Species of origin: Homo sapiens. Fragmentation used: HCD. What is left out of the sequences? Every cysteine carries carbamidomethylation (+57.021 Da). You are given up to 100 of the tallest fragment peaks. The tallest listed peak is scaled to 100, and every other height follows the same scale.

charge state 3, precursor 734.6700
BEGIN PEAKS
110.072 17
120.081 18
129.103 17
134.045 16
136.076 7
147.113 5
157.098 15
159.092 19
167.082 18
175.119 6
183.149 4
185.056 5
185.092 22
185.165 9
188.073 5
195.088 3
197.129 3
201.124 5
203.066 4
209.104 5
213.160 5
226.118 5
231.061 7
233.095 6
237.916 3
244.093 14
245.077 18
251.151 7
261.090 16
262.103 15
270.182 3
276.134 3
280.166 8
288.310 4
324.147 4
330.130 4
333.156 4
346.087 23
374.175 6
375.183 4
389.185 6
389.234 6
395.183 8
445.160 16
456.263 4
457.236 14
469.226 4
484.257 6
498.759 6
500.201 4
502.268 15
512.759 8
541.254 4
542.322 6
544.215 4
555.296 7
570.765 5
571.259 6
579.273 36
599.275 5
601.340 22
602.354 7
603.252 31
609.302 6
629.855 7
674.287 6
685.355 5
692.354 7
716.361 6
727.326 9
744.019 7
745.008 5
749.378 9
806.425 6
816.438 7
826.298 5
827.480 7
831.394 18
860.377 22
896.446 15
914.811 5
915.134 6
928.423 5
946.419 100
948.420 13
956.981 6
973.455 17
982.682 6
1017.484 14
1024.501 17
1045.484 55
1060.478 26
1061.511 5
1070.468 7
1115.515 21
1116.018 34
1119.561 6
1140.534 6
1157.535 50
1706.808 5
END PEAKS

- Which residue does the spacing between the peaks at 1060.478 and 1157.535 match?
  The peaks are 97.057 apart, matching proline (P) with residue mass 97.053.

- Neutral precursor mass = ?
  In daltons, 2200.988, from (m/z − 1.00728) × 3.

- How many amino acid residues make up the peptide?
  19 residues.

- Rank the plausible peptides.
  {"KMEIVDDDVPSLWAHGFQD": 0.90}

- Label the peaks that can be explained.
  m/z 110.072: immonium H
m/z 120.081: immonium F
m/z 134.045: y1
m/z 157.098: internal PS-CO
m/z 159.092: immonium W
m/z 167.082: internal PS-H2O
m/z 185.092: internal PS
m/z 185.165: internal IV-CO
m/z 195.088: internal HG
m/z 197.129: internal VP
m/z 201.124: internal SL
m/z 203.066: internal DD-CO
m/z 209.104: internal AH
m/z 213.160: internal IV
m/z 231.061: internal DD
m/z 233.095: internal ME-CO
m/z 244.093: y2-H2O
m/z 245.077: y2-NH3
m/z 261.090: internal ME
m/z 262.103: y2
m/z 276.134: internal FQ
m/z 330.130: internal VDD
m/z 333.156: internal GFQ
m/z 346.087: internal DDD
m/z 374.175: internal MEI
m/z 389.185: b3
m/z 395.183: internal WAH
m/z 445.160: internal VDDD
m/z 484.257: b4-H2O
m/z 502.268: b4
m/z 555.296: internal PSLWA
m/z 570.765: y10-NH3^2+
m/z 579.273: y10^2+
m/z 601.340: b5
m/z 603.252: y5
m/z 674.287: y6
m/z 692.354: internal PSLWAH
m/z 716.361: b6
m/z 831.394: b7
m/z 860.377: y7
m/z 928.423: b8-H2O
m/z 946.419: b8
m/z 973.455: y8
m/z 1045.484: b9
m/z 1060.478: y9
m/z 1157.535: y10

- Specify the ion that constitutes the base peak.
  The ion observed at m/z 946.419 is b8. It represents the first 8 residues (KMEIVDDD), charge 1+.

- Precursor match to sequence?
  Since the calculated m/z is 734.6772, the error works out to -9.9 ppm.

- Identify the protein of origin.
  Beta-crystallin B3 (CRYBB3, P26998), residues 128 to 146.